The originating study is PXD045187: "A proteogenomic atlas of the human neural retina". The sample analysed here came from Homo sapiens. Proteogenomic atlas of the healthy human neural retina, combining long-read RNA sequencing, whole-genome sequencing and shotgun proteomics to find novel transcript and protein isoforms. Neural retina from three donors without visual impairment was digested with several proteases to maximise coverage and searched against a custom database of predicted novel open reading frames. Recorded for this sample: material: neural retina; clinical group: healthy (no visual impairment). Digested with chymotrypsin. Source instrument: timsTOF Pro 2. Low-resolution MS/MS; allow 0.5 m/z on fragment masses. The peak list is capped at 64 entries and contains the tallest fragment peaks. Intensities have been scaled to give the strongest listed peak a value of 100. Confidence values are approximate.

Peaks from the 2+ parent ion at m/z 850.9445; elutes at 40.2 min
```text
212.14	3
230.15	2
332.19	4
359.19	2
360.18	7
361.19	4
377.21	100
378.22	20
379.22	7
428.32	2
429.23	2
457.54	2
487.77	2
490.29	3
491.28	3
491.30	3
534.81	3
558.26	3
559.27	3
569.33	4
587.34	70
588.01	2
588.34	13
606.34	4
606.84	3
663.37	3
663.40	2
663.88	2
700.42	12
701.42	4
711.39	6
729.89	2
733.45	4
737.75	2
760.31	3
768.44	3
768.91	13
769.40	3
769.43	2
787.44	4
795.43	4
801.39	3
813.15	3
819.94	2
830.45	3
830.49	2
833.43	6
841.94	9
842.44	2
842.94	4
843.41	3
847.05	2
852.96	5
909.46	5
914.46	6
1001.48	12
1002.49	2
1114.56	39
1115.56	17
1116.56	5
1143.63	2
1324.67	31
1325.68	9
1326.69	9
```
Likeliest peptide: LEGEESRISLPLPNF - 0.99
Modifications: none
Error: -2.1 ppm
Bond coverage: 9 of 14
From protein: Vimentin (VIM, P08670)
Location: 404-418
Organism: Homo sapiens
Neutral mass: 1699.874 Da
What each peak is:
```text
212.14	3 (unknown)
230.15	2 (unknown)
332.19	4 (unknown)
359.19	2 (y3-H2O)
360.18	7 (y3-NH3)
361.19	4 (unknown)
377.21	100 (y3)
378.22	20 (y3 isotope)
379.22	7 (unknown)
428.32	2 (unknown)
429.23	2 (b4)
457.54	2 (unknown)
487.77	2 (unknown)
490.29	3 (y4)
491.28	3 (unknown)
491.30	3 (unknown)
534.81	3 (unknown)
558.26	3 (b5)
559.27	3 (unknown)
569.33	4 (y5-H2O)
587.34	70 (y5)
588.01	2 (unknown)
588.34	13 (unknown)
606.34	4 (unknown)
606.84	3 (unknown)
663.37	3 (unknown)
663.40	2 (unknown)
663.88	2 (unknown)
700.42	12 (y6)
701.42	4 (unknown)
711.39	6 (unknown)
729.89	2 (y13++)
733.45	4 (unknown)
737.75	2 (unknown)
760.31	3 (unknown)
768.44	3 (unknown)
768.91	13 (unknown)
769.40	3 (y7-H2O)
769.43	2 (unknown)
787.44	4 (y7)
795.43	4 (unknown)
801.39	3 (b7)
813.15	3 (unknown)
819.94	2 (unknown)
830.45	3 (unknown)
830.49	2 (unknown)
833.43	6 (unknown)
841.94	9 (p-H2O++)
842.44	2 (unknown)
842.94	4 (unknown)
843.41	3 (unknown)
847.05	2 (unknown)
852.96	5 (unknown)
909.46	5 (unknown)
914.46	6 (b8)
1001.48	12 (b9)
1002.49	2 (b9 isotope)
1114.56	39 (b10)
1115.56	17 (b10 isotope)
1116.56	5 (unknown)
1143.63	2 (y10)
1324.67	31 (b12)
1325.68	9 (b12 isotope)
1326.69	9 (unknown)
```